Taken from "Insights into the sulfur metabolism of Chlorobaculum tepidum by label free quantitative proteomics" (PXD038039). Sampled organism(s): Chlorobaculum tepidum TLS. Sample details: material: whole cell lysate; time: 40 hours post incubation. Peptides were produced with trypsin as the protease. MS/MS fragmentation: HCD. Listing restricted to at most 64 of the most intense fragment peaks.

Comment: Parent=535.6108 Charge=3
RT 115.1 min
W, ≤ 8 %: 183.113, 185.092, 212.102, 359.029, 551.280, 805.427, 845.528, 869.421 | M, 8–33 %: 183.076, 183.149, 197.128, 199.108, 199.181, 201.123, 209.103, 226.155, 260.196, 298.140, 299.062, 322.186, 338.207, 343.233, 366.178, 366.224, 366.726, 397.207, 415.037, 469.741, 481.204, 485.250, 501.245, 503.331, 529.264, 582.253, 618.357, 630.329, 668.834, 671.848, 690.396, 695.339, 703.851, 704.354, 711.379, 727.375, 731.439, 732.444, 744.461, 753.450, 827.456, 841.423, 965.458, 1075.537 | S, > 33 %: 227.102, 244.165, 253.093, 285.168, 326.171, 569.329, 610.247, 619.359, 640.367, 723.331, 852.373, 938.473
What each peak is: {"internal-VP": 197.128, "internal-PE-CO": 199.108, "y2-H2O": 226.155, "internal-PE": 227.102, "y2": 244.165, "b2": 253.093, "y5++": 285.168, "internal-APE": 298.140, "internal-PEV": 326.171, "y3": 343.233, "b3": 366.178, "internal-APEV": 397.207, "b4": 481.204, "y5": 569.329, "a5": 582.253, "b5": 610.247, "y6": 640.367, "a6": 695.339, "b6": 723.331, "y7": 753.450, "b7": 852.373, "b8": 965.458}
Leading candidate: DHLDEIELAPEVPK - almost certain
Modifications: none | Share of listed intensity explained: 57% | Backbone bonds with an ion: 10 of 13 | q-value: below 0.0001 | From protein: Uncharacterized protein (CT2147, Q8KAK9) | Protein positions: 146-159 | Species: Chlorobaculum tepidum | Order not shown by the fragments: D1-H2, P10-E11, P13-K14